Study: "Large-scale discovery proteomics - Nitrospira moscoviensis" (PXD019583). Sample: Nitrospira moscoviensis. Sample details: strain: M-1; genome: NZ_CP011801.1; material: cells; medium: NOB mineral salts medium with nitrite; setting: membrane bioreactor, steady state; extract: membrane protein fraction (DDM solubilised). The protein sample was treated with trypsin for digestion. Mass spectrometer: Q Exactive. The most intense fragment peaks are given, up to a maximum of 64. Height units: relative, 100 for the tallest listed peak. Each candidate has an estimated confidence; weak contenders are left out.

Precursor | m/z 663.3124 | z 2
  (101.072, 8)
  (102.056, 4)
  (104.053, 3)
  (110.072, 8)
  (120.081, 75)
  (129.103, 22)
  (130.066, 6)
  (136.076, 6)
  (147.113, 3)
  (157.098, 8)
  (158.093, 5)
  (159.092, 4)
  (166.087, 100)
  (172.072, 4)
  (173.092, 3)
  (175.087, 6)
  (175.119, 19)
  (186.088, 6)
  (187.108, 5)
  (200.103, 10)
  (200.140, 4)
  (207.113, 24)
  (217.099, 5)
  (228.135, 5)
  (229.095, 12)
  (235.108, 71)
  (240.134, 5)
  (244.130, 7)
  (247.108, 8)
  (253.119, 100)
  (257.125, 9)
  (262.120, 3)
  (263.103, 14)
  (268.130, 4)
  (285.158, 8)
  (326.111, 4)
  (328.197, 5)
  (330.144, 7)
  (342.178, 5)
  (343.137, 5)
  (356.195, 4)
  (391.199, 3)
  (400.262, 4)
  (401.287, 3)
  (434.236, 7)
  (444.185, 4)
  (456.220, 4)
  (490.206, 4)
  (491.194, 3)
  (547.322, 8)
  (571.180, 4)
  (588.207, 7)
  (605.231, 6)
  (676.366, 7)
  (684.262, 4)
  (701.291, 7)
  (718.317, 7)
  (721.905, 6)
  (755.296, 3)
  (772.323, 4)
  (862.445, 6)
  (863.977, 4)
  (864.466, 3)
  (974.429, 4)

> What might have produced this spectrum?
DFNNNLAQGVSF (99%)

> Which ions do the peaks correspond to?
101.072 immonium Q, 120.081 immonium F, 129.103 internal-GV-CO, 157.098 internal-GV, 158.093 internal-QG-CO, 166.087 y1, 186.088 internal-QG, 187.108 internal-VS, 200.103 internal-AQ, 200.140 internal-NL-CO, 228.135 internal-NL, 229.095 internal-NN, 235.108 a2, 244.130 internal-GVS, 253.119 y2, 257.125 internal-AQG, 262.120 internal-FN, 263.103 b2, 285.158 internal-QGV, 342.178 internal-NNL, 343.137 internal-NNN, 356.195 internal-AQGV, 391.199 y4-H2O, 456.220 internal-NNNL, 490.206 internal-FNNN, 491.194 b4, 588.207 b5-NH3, 605.231 b5, 701.291 b6-NH3, 718.317 b6, 772.323 b7-NH3, 974.429 b9

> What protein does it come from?
Transporter (NITMOv2_1616, A0A0K2GAS0), residues 337 to 348.